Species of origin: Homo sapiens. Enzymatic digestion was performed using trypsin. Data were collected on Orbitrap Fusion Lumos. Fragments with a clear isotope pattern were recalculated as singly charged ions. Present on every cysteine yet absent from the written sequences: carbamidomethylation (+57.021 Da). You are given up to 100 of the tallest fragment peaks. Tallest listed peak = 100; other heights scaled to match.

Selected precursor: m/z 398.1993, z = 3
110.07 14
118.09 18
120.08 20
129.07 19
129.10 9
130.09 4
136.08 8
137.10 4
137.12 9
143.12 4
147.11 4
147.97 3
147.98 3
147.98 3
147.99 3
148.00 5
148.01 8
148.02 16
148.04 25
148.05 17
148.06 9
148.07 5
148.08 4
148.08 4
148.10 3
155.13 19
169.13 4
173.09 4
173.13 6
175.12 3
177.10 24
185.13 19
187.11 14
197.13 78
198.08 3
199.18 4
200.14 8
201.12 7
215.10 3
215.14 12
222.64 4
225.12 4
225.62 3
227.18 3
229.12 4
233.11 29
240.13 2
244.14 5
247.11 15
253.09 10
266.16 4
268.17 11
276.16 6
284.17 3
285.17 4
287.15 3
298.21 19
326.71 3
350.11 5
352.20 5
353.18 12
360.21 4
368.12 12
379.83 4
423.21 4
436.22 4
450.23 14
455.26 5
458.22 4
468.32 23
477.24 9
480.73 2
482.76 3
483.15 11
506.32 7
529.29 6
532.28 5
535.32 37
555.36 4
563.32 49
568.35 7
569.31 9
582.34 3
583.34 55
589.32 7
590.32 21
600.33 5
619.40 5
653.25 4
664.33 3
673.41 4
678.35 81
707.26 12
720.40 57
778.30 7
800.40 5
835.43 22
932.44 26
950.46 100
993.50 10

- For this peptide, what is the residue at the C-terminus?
  Arginine, written R.

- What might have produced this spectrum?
  EIDDHDAVLR(+10.01)
Est. probability: 0.99

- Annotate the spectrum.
  110.07 = H immonium; 185.13 = y1; 215.14 = a2; 225.12 = b2-18; 298.21 = y2; 368.12 = DDH internal; 468.32 = y4; 483.15 = DDHD internal; 532.28 = y9^2+; 583.34 = y5; 707.26 = b6-18; 720.40 = y6; 778.30 = b7-18; 835.43 = y7; 932.44 = y8-18; 950.46 = y8

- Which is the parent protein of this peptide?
  Beta-galactoside alpha-2,6-sialyltransferase 1 (ST6GAL1, P15907), residues 201 to 210.

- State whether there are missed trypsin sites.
  No.